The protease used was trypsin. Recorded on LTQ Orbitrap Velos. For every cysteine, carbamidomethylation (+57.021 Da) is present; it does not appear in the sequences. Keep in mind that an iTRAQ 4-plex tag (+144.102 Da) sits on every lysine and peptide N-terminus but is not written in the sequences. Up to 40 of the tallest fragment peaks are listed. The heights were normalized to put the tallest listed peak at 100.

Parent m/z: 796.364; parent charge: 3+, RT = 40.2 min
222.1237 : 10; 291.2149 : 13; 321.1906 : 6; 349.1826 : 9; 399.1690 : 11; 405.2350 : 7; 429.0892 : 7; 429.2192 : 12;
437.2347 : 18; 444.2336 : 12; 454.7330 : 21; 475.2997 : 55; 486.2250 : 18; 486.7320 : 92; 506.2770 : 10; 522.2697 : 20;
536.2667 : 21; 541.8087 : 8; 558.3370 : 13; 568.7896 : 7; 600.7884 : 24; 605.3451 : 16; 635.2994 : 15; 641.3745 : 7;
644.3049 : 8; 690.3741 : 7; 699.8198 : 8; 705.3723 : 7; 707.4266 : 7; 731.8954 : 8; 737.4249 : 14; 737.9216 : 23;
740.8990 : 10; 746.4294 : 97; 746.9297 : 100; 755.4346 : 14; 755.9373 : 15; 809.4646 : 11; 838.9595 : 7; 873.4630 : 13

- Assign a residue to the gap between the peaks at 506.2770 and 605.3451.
  The interval measures 99.0681 and matches valine (V), residue mass 99.0684.

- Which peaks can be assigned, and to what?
  y1: 291.2149
b6^2+: 429.2192
y7-H3PO4^2+: 437.2347
y3: 475.2997
y7^2+: 486.2250
b7^2+: 486.7320
b3: 506.2770
b8^2+: 536.2667
y4-H3PO4: 558.3370
b9^2+: 600.7884
b4: 605.3451
b10-H2O^2+: 635.2994
b10^2+: 644.3049
b11-H2O^2+: 699.8198
y5-H3PO4: 705.3723
y7-H3PO4: 873.4630

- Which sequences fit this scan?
  TM(ox)IVHDDVESEPAM(ox)T(ph)PSK, probability 0.98

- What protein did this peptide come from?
  Mitogen-activated protein kinase kinase kinase kinase 4 (MAP4K4, O95819), residues 814 to 831.

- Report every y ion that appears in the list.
  y1, y3 and y7.

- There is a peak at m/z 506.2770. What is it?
  The signal at m/z 506.2770 is annotated b3: the first 3 residues (TMI), charge 1+.